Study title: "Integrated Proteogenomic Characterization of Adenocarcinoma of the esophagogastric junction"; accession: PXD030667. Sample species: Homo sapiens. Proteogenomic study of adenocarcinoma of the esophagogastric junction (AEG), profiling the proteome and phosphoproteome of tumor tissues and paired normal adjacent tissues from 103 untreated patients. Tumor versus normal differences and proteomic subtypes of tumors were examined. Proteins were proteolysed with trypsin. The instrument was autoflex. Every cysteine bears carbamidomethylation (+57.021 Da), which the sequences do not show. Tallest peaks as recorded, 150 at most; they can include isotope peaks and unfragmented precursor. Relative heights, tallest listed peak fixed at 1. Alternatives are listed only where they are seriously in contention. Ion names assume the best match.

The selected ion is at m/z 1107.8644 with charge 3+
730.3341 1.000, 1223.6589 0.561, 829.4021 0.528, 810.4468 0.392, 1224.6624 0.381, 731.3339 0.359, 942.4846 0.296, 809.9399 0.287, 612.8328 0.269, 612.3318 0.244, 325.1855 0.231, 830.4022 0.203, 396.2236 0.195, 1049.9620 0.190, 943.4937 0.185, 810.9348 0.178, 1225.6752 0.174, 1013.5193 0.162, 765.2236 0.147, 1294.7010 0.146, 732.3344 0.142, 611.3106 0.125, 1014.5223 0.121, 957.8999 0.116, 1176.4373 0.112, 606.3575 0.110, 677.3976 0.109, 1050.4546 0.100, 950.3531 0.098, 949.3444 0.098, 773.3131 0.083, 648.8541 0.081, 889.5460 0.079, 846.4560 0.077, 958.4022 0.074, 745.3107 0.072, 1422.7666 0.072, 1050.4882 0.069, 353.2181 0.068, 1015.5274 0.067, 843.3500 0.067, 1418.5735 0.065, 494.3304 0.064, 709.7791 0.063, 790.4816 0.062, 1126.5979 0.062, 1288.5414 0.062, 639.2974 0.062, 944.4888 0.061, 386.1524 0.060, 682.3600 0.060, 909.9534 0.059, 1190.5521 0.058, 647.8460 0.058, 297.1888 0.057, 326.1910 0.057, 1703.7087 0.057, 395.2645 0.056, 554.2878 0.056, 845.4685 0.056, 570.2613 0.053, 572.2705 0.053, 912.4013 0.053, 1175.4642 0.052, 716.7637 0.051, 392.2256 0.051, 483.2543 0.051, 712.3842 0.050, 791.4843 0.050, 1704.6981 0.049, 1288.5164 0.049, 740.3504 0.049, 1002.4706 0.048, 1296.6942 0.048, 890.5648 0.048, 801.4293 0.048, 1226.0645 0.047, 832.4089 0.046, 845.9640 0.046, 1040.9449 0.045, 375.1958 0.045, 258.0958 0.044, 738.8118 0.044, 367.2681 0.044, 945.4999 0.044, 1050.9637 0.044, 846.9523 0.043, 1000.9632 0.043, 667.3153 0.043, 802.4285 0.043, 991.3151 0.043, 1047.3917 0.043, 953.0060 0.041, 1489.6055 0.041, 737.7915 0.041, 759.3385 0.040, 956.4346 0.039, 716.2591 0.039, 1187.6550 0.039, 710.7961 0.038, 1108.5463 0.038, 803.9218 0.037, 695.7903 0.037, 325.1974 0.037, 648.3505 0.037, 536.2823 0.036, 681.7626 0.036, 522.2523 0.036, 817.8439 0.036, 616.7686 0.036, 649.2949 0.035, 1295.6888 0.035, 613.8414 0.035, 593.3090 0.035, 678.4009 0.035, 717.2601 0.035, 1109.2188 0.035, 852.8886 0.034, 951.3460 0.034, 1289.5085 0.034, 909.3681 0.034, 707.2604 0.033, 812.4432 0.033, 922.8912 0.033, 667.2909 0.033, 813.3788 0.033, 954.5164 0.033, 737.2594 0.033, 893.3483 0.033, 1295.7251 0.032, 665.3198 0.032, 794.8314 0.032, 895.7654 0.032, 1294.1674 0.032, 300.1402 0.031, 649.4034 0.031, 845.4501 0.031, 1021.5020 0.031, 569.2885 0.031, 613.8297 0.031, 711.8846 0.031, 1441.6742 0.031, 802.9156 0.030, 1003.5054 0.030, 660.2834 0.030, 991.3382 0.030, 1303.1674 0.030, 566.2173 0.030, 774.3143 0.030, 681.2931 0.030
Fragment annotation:
m/z 325.1855: internal PVQ
m/z 326.1910: internal PVQ isotope
m/z 353.2181: internal APLA
m/z 375.1958: y3
m/z 395.2645: internal PLAL
m/z 396.2236: internal APVQ
m/z 494.3304: internal PLALV
m/z 570.2613: b5
m/z 606.3575: internal PVQAPL
m/z 612.3318: y11++
m/z 612.8328: y11++ isotope
m/z 639.2974: b6-H3PO4
m/z 647.8460: y12++
m/z 648.3505: y12++ isotope
m/z 711.8846: y13++
m/z 712.3842: y13++ isotope
m/z 730.3341: y6
m/z 731.3339: y6 isotope
m/z 732.3344: y6 2nd isotope
m/z 737.2594: b6
m/z 765.2236: internal PCQS(+79.97)PD
m/z 801.4293: y15-NH3++
m/z 809.9399: y15++
m/z 810.4468: y15++ isotope
m/z 829.4021: y7
m/z 830.4022: y7 isotope
m/z 845.4685: y16++
m/z 845.9640: y16++ isotope
m/z 942.4846: y8
m/z 943.4937: y8 isotope
m/z 944.4888: y8 2nd isotope
m/z 945.4999: y8 3rd isotope
m/z 949.3444: b8
m/z 950.3531: b8 isotope
m/z 953.0060: y19++
m/z 1013.5193: y9
m/z 1014.5223: y9 isotope
m/z 1015.5274: y9 2nd isotope
m/z 1126.5979: y10
m/z 1175.4642: b10
m/z 1190.5521: b11-H3PO4
m/z 1223.6589: y11
m/z 1224.6624: y11 isotope
m/z 1225.6752: y11 2nd isotope
m/z 1288.5164: b11
m/z 1289.5085: b11 isotope
m/z 1294.7010: y12
m/z 1422.7666: y13
m/z 1703.7087: b16
m/z 1704.6981: b16 isotope
Proposed peptide: ALPCQS(+79.97)PDPELEAGSAPVQAPLALVPEEAER (prob. 0.99)
Modifications: phosphorylation on S6 | Elemental formula: C140H226N37O52PS | Mass error: +2.3 ppm | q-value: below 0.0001 | From protein: Period circadian protein homolog 1 (PER1, O15534) | Location: 587-617 | Neutral mass: 3320.571 Da